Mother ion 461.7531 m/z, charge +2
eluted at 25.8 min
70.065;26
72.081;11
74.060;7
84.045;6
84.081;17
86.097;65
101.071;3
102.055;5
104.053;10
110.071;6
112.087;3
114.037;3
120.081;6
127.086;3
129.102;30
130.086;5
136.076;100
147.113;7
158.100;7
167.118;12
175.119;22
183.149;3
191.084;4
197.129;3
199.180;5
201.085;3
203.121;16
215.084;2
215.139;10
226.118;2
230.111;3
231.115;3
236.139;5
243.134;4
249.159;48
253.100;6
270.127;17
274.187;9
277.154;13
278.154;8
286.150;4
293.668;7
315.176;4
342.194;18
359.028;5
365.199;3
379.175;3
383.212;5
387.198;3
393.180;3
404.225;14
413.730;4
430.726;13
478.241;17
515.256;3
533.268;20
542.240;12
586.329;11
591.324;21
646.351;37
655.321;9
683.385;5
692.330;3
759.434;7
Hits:
1. YLIETQR [99%]
Monoisotopic mass: 921.4920 Da; Precursor error: -0.4 ppm
Interpreted peaks: {"175.119": "y1", "404.225": "y3", "533.268": "y4", "646.351": "y5", "759.434": "y6", "277.154": "b2", "286.150": "y2-NH3", "387.198": "y3-NH3", "515.256": "y4-H2O", "249.159": "a2", "215.139": "int. IE-CO", "230.111": "int. TQ", "243.134": "int. IE", "74.060": "imm T", "84.045": "imm E-H2O", "86.097": "imm L/I", "101.071": "imm Q", "102.055": "imm E", "112.087": "imm R-NH3", "136.076": "imm Y"}

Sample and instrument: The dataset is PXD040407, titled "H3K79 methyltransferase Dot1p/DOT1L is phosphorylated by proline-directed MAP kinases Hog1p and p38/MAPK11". The analysed material came from Saccharomyces cerevisiae. Sample details: material: purified Dot1p protein (gel band). Protein cleavage by trypsin. Acquired on Q Exactive HF.